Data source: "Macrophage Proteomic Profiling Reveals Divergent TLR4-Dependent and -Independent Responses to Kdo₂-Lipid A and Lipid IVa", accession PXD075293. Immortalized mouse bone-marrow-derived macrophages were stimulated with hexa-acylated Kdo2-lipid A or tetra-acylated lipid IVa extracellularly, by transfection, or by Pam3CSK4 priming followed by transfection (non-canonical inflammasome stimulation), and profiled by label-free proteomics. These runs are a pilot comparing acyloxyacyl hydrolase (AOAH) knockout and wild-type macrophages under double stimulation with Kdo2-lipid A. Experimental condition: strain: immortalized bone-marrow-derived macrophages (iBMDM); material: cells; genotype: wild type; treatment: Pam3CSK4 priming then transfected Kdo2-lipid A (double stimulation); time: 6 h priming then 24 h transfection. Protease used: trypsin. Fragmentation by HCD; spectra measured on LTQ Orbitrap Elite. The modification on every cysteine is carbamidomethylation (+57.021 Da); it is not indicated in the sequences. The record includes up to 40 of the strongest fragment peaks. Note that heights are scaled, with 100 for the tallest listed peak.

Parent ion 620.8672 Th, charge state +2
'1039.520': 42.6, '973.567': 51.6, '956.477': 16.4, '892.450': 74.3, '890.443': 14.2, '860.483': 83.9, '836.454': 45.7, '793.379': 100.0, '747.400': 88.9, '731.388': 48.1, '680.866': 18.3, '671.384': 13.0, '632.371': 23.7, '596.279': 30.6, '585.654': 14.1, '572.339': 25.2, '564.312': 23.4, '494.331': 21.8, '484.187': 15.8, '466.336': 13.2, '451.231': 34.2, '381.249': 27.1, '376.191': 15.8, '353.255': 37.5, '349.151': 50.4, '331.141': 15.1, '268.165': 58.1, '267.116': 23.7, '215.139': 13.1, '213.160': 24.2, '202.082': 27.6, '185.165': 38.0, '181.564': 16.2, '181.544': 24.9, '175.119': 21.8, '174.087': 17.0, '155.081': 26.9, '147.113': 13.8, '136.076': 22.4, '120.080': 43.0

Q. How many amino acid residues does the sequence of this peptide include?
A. Residues: 12.

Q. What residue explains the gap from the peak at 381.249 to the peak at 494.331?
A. Here the gap is 113.082, a match for leucine or isoleucine (L/I) with its residue mass of 113.084.

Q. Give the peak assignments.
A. y1 +R 175.119 | y6 632.371 | y7 +D 747.400 | y8 +L 860.483 | y9 +L 973.567 | b2 +GP 155.081 | b3 +L 268.165 | b4 +L 381.249 | b5 +L 494.331 | a4 353.255 | a5 466.336

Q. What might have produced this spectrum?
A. GPLLLDSSLAVR
Match probability: 99%

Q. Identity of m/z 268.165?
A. m/z 268.165 is b3: the first 3 residues (GPL), charge 1+.

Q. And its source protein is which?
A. HEAT repeat-containing protein 3 (Heatr3, Q8BQM4), residues 85 to 96.

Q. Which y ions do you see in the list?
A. y1, y6, y7, y8 and y9.

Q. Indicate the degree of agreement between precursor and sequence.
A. The computed m/z is 620.8666; the error is therefore +0.9 ppm.